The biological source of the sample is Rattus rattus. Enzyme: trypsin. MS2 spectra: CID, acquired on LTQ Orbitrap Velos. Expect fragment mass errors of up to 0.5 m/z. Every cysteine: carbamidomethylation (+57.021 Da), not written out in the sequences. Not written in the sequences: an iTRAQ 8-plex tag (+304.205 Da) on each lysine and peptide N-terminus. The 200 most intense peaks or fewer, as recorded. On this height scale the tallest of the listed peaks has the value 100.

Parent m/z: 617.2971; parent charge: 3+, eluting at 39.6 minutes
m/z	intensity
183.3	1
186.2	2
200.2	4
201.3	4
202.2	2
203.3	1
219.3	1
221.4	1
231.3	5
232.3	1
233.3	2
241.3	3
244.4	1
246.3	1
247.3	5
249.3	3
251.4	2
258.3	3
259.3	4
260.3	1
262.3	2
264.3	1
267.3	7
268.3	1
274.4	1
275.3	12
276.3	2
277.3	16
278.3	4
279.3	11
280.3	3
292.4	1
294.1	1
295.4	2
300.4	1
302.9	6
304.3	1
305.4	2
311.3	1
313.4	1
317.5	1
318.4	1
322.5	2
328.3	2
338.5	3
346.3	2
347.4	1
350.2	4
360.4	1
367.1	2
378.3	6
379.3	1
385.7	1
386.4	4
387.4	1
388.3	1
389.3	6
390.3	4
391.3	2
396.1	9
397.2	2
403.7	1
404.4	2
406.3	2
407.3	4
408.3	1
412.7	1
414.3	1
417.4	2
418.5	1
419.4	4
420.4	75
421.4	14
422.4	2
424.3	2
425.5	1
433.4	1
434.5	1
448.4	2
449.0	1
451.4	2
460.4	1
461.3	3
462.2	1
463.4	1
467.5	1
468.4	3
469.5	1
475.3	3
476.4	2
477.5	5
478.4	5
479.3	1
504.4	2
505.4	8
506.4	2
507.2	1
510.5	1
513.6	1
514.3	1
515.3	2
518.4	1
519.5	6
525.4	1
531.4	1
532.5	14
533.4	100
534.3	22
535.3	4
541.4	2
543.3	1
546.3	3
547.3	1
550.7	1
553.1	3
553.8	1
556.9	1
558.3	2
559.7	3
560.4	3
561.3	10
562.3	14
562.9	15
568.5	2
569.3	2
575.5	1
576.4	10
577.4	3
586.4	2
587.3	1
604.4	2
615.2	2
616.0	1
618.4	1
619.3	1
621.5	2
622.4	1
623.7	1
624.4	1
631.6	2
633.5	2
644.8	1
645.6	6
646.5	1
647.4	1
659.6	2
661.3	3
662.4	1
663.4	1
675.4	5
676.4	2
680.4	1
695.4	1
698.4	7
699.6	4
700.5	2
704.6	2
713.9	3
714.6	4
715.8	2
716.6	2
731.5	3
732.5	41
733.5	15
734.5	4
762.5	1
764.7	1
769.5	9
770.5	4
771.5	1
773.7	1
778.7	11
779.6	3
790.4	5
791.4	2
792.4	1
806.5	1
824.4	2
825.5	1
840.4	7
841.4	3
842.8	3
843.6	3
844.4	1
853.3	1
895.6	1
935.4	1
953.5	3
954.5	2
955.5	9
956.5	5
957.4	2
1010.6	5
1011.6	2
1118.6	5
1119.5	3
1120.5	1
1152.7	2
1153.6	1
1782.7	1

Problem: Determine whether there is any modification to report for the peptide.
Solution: No, none to report.

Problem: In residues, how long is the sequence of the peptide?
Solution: It has 13 residues.

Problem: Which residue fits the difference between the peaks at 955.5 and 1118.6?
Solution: The spacing comes out at 163.1. That corresponds to tyrosine (Y), residue mass 163.1.

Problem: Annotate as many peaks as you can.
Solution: y(2)-H2O 277.3, b(1) 420.4, b(1) iso1 421.4, a(2) 505.4, b(7)-H2O++ 532.5, b(2) 533.4, b(2) iso1 534.3, b(7)++ 541.4, y(4) 561.3, b(12)+++ 562.3, a(3) 576.4, b(3)-H2O 586.4, b(3)-H2O iso1 587.3, b(9)++ 645.6, y(5) 698.4, y(5) iso1 699.6, b(10)++ 713.9, b(4) 732.5, b(4) iso1 733.5, y(6) or b(11)-H2O++ 769.5, b(11)++ 778.7, y(7) 840.4, y(7) iso1 841.4, y(8) 955.5, y(8) iso1 956.5, b(6) 1010.6, b(6) iso1 1011.6, y(9) 1118.6, y(9) iso1 1119.5, b(8) 1152.7, b(8) iso1 1153.6

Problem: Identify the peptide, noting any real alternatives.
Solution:
#1 DLAQYDAAHHEEF (confidence 90%)

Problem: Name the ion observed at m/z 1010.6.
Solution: mz=1010.6; ion=b(6); description=the first 6 residues (DLAQYD), charge 1+